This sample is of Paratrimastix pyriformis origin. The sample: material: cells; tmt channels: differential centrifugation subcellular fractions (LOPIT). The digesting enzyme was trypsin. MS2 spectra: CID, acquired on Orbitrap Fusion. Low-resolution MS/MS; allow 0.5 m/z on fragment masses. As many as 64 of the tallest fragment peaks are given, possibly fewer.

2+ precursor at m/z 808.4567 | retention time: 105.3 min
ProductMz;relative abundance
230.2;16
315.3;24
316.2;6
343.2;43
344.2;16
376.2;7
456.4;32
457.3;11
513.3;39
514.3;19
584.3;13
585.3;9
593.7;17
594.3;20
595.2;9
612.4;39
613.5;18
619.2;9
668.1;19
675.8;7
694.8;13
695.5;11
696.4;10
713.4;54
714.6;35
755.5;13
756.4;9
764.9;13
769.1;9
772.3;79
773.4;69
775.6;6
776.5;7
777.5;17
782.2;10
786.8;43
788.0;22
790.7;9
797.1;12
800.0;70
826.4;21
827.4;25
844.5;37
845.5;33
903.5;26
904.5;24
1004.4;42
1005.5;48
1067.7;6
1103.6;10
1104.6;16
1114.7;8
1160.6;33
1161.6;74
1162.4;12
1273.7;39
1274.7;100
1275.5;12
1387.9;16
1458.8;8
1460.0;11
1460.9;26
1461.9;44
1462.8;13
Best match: (tmt)-ILGVTMPGPGTTSR
Conf.: 99%
Modifications: a TMT 6/10/11-plex tag on the N-terminus
Formula: C67[13C]4H123N18[15N]O21S
Calculated monoisotopic mass: 1614.8966 Da
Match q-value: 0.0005
Protein match: NAD(+) synthase (glutamine-hydrolyzing) (PAPYR_5940, A0ABQ8UGK2)
Position in protein: 425-438
Measured neutral mass: 1614.899 Da
Order taken from the database: P7-R14
Fragment ions: [(772.3, "y8"), (903.5, "y9"), (1004.4, "y10"), (1103.6, "y11"), (1160.6, "y12"), (1273.7, "y13"), (343.2, "b1"), (456.4, "b2"), (513.3, "b3"), (612.4, "b4"), (713.4, "b5"), (844.5, "b6"), (594.3, "b4-H2O"), (695.5, "b5-H2O"), (826.4, "b6-H2O"), (315.3, "a1"), (1067.7, "a9"), (457.3, "b2 M+1"), (595.2, "b4-H2O M+1"), (613.5, "b4 M+1")]